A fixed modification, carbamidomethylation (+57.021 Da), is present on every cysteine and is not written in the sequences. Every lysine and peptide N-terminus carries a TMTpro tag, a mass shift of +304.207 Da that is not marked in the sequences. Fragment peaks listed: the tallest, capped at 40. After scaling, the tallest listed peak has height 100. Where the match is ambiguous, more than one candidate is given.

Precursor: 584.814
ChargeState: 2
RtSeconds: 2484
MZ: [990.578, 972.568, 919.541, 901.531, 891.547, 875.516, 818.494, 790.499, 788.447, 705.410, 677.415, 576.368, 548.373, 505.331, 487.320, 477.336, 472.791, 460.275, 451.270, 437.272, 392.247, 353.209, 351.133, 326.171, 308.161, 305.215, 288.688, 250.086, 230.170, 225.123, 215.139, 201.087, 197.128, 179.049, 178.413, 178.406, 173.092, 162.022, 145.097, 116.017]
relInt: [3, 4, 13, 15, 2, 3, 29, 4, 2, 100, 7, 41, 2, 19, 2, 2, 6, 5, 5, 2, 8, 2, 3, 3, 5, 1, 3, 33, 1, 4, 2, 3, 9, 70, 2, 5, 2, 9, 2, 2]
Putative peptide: SLAELTAC
Match confidence: 99%
Formula: C43[13C]7H86N10[15N]2O17S; Calculated monoisotopic mass: 1167.6130 Da; Share of listed intensity explained: 87%; Backbone bonds with an ion: 7 of 7; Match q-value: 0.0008; Cleavage: one end was not made by the enzyme
Fragment annotation:
- 179.049: y1
- 250.086: y2
- 351.133: y3
- 392.247: b1
- 505.331: b2
- 576.368: b3
- 705.410: b4
- 818.494: b5
- 919.541: b6
- 990.578: b7
- 487.320: b2-H2O
- 901.531: b6-H2O
- 972.568: b7-H2O
- 477.336: a2
- 548.373: a3
- 677.415: a4
- 790.499: a5
- 891.547: a6
- 145.097: int(TA-CO)
- 173.092: int(TA)
- 197.128: int(LT-H2O)
- 201.087: int(AE)
- 215.139: int(LT)
- 305.215: cleaved tag

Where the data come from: In terms of species, the sample is from Homo sapiens. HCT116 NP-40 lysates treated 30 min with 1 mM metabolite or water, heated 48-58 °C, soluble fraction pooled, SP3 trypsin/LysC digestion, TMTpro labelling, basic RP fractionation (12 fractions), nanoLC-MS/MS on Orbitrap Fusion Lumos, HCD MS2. Recorded for this sample: strain: HCT116; material: cell lysate; extract: soluble fraction after 48-58 °C heat gradient; multiplexed treatments: water control, O-acetyl-ADP-ribose, ADP-ribose, nicotinamide, NAD, AMP (1 mM each). The protein sample was treated with trypsin for digestion. Fragmentation: HCD; instrument: Orbitrap Fusion Lumos.